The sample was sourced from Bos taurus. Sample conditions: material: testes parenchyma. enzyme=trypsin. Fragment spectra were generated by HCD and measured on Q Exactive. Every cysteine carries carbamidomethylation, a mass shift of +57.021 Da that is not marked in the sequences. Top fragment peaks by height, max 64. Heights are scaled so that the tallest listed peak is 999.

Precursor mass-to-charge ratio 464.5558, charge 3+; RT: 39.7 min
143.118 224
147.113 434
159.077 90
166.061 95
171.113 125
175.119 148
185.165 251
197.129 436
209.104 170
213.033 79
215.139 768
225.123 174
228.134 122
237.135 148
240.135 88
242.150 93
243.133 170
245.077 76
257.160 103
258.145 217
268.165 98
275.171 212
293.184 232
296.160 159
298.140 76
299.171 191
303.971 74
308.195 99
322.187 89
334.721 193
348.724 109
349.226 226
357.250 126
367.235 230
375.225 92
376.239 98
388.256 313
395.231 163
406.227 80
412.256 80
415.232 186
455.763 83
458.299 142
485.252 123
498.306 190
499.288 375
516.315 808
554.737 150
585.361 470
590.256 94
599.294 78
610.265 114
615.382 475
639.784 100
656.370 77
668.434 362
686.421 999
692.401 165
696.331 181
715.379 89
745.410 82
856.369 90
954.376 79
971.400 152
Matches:
#1 LVAHDCPNYFR	fairly confident, 90%
Modified residues: only the fixed ones
Monoisotopic mass: 1390.6452 Da
Matched intensity: 14%
Backbone bonds with an ion: 9 of 10
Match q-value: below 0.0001
From protein: Aldo-keto reductase family 7 member A2 (AKR7A2, A0AAA9S338)
Position in protein: 468-478
Organism: Bos taurus
Residues the ladder does not order: C6-P7
Fragment assignments:
175.119,y1
185.165,a2
243.133,y3^2+
322.187,y2
485.252,y3
554.737,y8^2+
590.256,y9^2+
599.294,y4
639.784,y10^2+
696.331,prec^2+
856.369,y6
954.376,y7-NH3
971.400,y7